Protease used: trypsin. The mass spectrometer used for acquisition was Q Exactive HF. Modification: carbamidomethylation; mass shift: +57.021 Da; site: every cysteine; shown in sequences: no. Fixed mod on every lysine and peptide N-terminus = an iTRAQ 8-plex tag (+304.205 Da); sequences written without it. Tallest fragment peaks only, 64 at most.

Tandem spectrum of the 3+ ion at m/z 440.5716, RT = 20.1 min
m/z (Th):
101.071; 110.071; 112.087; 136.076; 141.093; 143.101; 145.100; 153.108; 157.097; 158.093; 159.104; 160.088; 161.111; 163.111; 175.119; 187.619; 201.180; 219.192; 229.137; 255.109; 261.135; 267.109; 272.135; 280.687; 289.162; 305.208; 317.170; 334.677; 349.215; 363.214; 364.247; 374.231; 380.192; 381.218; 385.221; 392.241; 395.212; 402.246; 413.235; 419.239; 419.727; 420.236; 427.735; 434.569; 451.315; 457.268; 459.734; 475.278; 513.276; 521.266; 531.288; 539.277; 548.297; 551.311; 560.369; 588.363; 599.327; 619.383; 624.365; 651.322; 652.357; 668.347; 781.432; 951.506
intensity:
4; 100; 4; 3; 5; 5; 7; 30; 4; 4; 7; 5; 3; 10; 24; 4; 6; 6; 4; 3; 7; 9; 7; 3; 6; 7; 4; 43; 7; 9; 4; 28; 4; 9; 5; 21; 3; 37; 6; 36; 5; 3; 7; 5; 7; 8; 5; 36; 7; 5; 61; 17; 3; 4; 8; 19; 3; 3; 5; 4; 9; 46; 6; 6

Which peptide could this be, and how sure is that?
SM[+15.9949]IHELNR
Posterior probability: 99%
Next best: none

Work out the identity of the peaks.
175.119 (y1), 289.162 (y2), 402.246 (y3), 531.288 (y4), 668.347 (y5), 334.677 (y5++), 781.432 (y6), 392.241 (b1), 539.277 (b2), 652.357 (b3), 395.212 (b4++), 459.734 (b5++), 158.093 (y1-NH3), 272.135 (y2-NH3), 385.221 (y3-NH3), 513.276 (y4-H2O), 651.322 (y5-NH3), 475.278 (b2-CH4SO), 521.266 (b2-H2O), 588.363 (b3-CH4SO), 364.247 (a1), 624.365 (a3), 419.239 (precursor-CH4SO+++), 434.569 (precursor-H2O+++), 267.109 (int HE), 380.192 (int IHE), 110.071 (H immonium), 112.087 (R-NH3 immonium)

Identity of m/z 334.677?
The m/z 334.677 peak is y5++, meaning the last 5 residues (HELNR), charge 2+.